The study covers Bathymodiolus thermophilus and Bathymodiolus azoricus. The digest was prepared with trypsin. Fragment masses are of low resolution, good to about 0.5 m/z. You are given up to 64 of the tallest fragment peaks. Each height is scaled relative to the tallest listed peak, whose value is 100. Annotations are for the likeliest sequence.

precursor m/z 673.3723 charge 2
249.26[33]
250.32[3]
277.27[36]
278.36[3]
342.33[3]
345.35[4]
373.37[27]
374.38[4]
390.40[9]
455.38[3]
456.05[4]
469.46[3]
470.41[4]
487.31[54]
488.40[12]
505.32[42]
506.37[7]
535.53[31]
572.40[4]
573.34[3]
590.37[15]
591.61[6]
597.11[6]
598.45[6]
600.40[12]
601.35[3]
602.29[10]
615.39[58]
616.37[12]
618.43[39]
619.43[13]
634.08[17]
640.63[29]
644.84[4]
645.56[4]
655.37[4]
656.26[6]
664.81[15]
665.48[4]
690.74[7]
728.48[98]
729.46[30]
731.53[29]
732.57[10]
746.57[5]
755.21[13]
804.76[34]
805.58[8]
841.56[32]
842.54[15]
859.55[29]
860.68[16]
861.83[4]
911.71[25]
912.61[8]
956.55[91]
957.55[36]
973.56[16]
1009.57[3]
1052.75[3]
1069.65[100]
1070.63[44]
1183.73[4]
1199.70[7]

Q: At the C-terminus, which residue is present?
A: K, lysine.

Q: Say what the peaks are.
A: 373.37 [y3+] | 487.31 [y4+] | 615.39 [y5+] | 728.48 [y6+] | 841.56 [y7+] | 956.55 [y8+] | 1069.65 [y9+] | 535.53 [y9++] | 277.27 [b2+] | 390.40 [b3+] | 505.32 [b4+] | 618.43 [b5+] | 731.53 [b6+] | 859.55 [b7+] | 973.56 [b8+] | 1199.70 [b10+] | 600.40 [b5-H2O+] | 249.26 [a2+] | 590.37 [a5+] | 374.38 [y3+ isotope] | 488.40 [y4+ isotope] | 506.37 [b4+ isotope] | 601.35 [b5-H2O+ isotope] | 616.37 [y5+ isotope] | 619.43 [b5+ isotope] | 729.46 [y6+ isotope] | 732.57 [b6+ isotope] | 860.68 [b7+ isotope] | 957.55 [y8+ isotope]

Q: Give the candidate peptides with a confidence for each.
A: YLLDILQNPEK - secure, 99%

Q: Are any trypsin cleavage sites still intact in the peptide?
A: No.

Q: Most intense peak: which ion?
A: Assignment for m/z 1069.65: y9+, i.e. the last 9 residues (LDILQNPEK), charge 1+.

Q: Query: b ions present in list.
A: b2, b3, b4, b5, b6, b7, b8 and b10.

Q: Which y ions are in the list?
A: y3, y4, y5, y6, y7, y8 and y9.